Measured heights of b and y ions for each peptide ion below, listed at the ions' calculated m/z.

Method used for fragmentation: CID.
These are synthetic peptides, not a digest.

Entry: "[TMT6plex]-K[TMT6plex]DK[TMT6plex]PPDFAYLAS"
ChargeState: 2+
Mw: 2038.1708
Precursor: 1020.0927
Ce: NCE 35
ions:
  587.428: 6  # b1
  684.926: 100  # b6²⁺
  702.455: 53  # b2
  758.461: 11  # b7²⁺
  793.979: 29  # b8²⁺
  875.511: 61  # b9²⁺
  883.420: 1  # y8
  932.053: 92  # b10²⁺
  967.571: 88  # b11²⁺
  980.472: 13  # y9
  1059.713: 16  # b3
  1337.730: 23  # y10
  1368.845: 5  # b6
  1452.757: 2  # y11
  1586.951: 1  # b8

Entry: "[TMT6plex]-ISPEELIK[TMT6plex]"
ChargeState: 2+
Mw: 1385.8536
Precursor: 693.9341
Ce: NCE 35
ions:
  343.254: 50  # b1
  376.276: 64  # y1
  430.286: 53  # b2
  430.768: 9  # y5²⁺
  479.295: 3  # y6²⁺
  489.360: 31  # y2
  522.811: 2  # y7²⁺
  602.444: 34  # y3
  656.382: 22  # b4
  731.486: 26  # y4
  785.424: 34  # b5
  860.529: 6  # y5
  898.508: 27  # b6
  957.582: 89  # y6
  1011.592: 38  # b7
  1044.614: 100  # y7

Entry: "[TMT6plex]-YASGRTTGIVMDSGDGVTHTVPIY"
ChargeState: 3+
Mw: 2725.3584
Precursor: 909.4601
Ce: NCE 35
ions:
  392.218: 13  # y3
  393.234: 4  # b1
  491.286: 2  # y4
  568.817: 2  # b9²⁺
  618.351: 5  # b10²⁺
  683.871: 4  # b11²⁺
  729.393: 2  # y6
  741.385: 54  # b12²⁺
  746.343: 51  # y14²⁺
  764.425: 31  # b5
  784.901: 2  # b13²⁺
  813.411: 2  # b14²⁺
  830.441: 2  # y7
  852.419: 1  # y16²⁺
  865.473: 1  # b6
  870.925: 36  # b15²⁺
  880.930: 5  # y17²⁺
  899.436: 1  # b16²⁺
  948.970: 22  # b17²⁺
  966.521: 2  # b7
  986.531: 5  # y9
  999.494: 22  # b18²⁺
  1060.028: 5  # y20²⁺
  1068.023: 12  # b19²⁺
  1088.539: 1  # y21²⁺
  1101.557: 2  # y10
  1118.547: 18  # b20²⁺
  1132.055: 2  # y22²⁺
  1136.626: 2  # b9
  1168.081: 100  # b21²⁺
  1235.695: 1  # b10
  1245.611: 5  # y12
  1481.762: 4  # b12
  1740.842: 2  # b15

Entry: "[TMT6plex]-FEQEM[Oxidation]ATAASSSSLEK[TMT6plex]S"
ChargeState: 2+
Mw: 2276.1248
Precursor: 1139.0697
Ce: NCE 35
ions:
  463.308: 14  # y2
  506.281: 14  # b2
  634.340: 14  # b3
  705.434: 14  # y4
  763.382: 43  # b4
  792.466: 14  # y5
  879.498: 14  # y6
  910.418: 29  # b5
  966.531: 29  # y7
  981.455: 29  # b6
  1053.562: 71  # y8
  1082.503: 29  # b7
  1086.548: 100  # b16²⁺
  1124.600: 29  # y9
  1195.637: 43  # y10
  1224.577: 29  # b9
  1296.684: 29  # y11
  1311.609: 14  # b10
  1367.722: 29  # y12

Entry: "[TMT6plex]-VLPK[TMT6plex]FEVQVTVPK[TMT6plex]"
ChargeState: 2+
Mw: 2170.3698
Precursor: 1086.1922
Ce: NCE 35
ions:
  329.239: 4  # b1
  376.276: 13  # y1
  442.323: 11  # b2
  473.328: 100  # y2
  572.397: 8  # y3
  586.876: 8  # b6²⁺
  636.410: 4  # b7²⁺
  673.445: 13  # y4
  700.439: 21  # b8²⁺
  749.974: 18  # b9²⁺
  772.513: 7  # y5
  800.497: 23  # b10²⁺
  817.008: 2  # y10²⁺
  850.032: 13  # b11²⁺
  865.534: 57  # y11²⁺
  896.633: 6  # b4
  898.558: 2  # b12²⁺
  900.572: 6  # y6
  922.076: 24  # y12²⁺
  999.640: 9  # y7
  1043.702: 13  # b5
  1128.683: 5  # y8
  1172.744: 14  # b6
  1271.813: 14  # b7
  1275.751: 5  # y9
  1399.871: 13  # b8
  1498.940: 22  # b9
  1599.987: 18  # b10
  1699.056: 48  # b11
  1730.062: 18  # y11
  1843.146: 6  # y12

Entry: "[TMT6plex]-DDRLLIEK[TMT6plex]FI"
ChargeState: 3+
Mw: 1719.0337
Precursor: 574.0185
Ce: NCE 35
ions:
  279.170: 4  # y2
  308.666: 10  # b3²⁺
  345.197: 36  # b1
  365.208: 3  # b4²⁺
  421.750: 8  # b5²⁺
  460.224: 23  # b2
  478.292: 11  # b6²⁺
  542.814: 33  # b7²⁺
  552.865: 2  # y7²⁺
  616.325: 2  # b3
  630.916: 46  # y8²⁺
  636.428: 20  # y3
  688.429: 100  # y9²⁺
  721.443: 4  # b8²⁺
  765.471: 18  # y4
  794.977: 3  # b9²⁺
  842.493: 2  # b5
  878.555: 15  # y5
  955.577: 3  # b6
  991.639: 4  # y6
  1084.620: 2  # b7
  1104.723: 6  # y7

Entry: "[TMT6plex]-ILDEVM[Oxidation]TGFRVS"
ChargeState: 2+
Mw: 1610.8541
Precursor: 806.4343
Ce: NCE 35
ions:
  333.682: 3  # y6²⁺
  343.254: 14  # b1
  361.219: 3  # y3
  456.338: 8  # b2
  508.288: 6  # y4
  565.309: 8  # y5
  571.365: 58  # b3
  578.769: 6  # y10²⁺
  666.357: 11  # y6
  700.408: 19  # b4
  704.379: 42  # b10²⁺
  753.913: 100  # b11²⁺
  799.476: 6  # b5
  912.461: 14  # y8
  946.512: 6  # b6
  1041.503: 33  # y9
  1047.559: 8  # b7
  1104.581: 3  # b8
  1156.530: 6  # y10
  1251.649: 3  # b9
  1269.614: 8  # y11

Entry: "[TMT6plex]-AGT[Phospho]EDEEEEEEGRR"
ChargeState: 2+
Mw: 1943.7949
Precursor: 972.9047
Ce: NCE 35
ions:
  331.220: 14  # y2
  388.242: 35  # y3
  517.284: 6  # y4
  539.243: 19  # b3
  581.752: 2  # y9²⁺
  639.266: 2  # y10²⁺
  646.327: 13  # y5
  703.787: 100  # y11²⁺
  775.369: 25  # y6
  783.312: 66  # b5
  822.805: 7  # y13²⁺
  885.849: 36  # b13²⁺
  904.412: 53  # y7
  912.355: 80  # b6
  1033.454: 4  # y8
  1041.397: 26  # b7
  1162.497: 84  # y9
  1170.440: 19  # b8
  1277.524: 17  # y10
  1299.483: 16  # b9
  1406.567: 6  # y11
  1428.525: 11  # b10
  1557.568: 6  # b11
  1770.690: 4  # b13

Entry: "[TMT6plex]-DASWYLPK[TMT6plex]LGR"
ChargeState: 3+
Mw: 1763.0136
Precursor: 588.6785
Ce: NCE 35
ions:
  345.197: 100  # b1
  400.271: 2  # y5²⁺
  456.813: 7  # y6²⁺
  503.266: 1  # b3
  689.346: 2  # b4
  702.482: 2  # y4
  710.419: 6  # y10²⁺
  795.458: 2  # b10²⁺
  799.535: 3  # y5
  852.409: 3  # b5
  965.493: 1  # b6

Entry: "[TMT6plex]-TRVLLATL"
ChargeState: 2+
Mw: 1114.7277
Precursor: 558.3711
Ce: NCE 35
ions:
  233.150: 19  # y2
  304.187: 2  # y3
  331.218: 2  # b1
  350.239: 14  # b4²⁺
  393.266: 1  # y7²⁺
  406.781: 27  # b5²⁺
  442.300: 63  # b6²⁺
  487.319: 7  # b2
  492.824: 100  # b7²⁺
  530.355: 2  # y5
  586.387: 2  # b3
  699.471: 11  # b4
  785.524: 5  # y7
  812.556: 23  # b5
  883.593: 50  # b6
  984.640: 10  # b7

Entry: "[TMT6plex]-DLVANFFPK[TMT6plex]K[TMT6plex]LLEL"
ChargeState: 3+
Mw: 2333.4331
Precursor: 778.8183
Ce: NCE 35
ions:
  345.197: 34  # b1
  458.281: 30  # b2
  557.350: 36  # b3
  601.418: 2  # y6²⁺
  628.387: 19  # b4
  649.944: 100  # y7²⁺
  723.478: 23  # y8²⁺
  742.430: 43  # b5
  745.942: 19  # b9²⁺
  797.013: 11  # y9²⁺
  844.570: 11  # y5
  854.034: 11  # y10²⁺
  889.498: 74  # b6
  924.571: 6  # b10²⁺
  939.087: 32  # y12²⁺
  995.629: 40  # y13²⁺
  1036.567: 26  # b7
  1037.655: 17  # b12²⁺
  1201.828: 4  # y6
  1298.881: 32  # y7

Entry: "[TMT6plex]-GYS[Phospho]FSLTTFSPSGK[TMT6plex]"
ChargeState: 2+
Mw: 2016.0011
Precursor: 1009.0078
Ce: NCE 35
ions:
  287.192: 3  # b1
  376.276: 41  # y1
  433.297: 11  # y2
  450.255: 11  # b2
  476.769: 3  # y7²⁺
  520.329: 10  # y3
  527.293: 3  # y8²⁺
  583.835: 5  # y9²⁺
  617.382: 70  # y4
  627.351: 4  # y10²⁺
  700.885: 7  # y11²⁺
  704.414: 61  # y5
  764.322: 11  # b4
  784.384: 9  # y12²⁺
  851.354: 44  # b5
  865.916: 22  # y13²⁺
  952.530: 100  # y7
  964.438: 60  # b6
  1053.578: 52  # y8
  1065.486: 6  # b7
  1166.533: 26  # b8
  1253.694: 23  # y10
  1313.602: 6  # b9
  1400.634: 31  # b10
  1497.686: 1  # b11
  1567.761: 4  # y12
  1641.740: 7  # b13
  1730.824: 2  # y13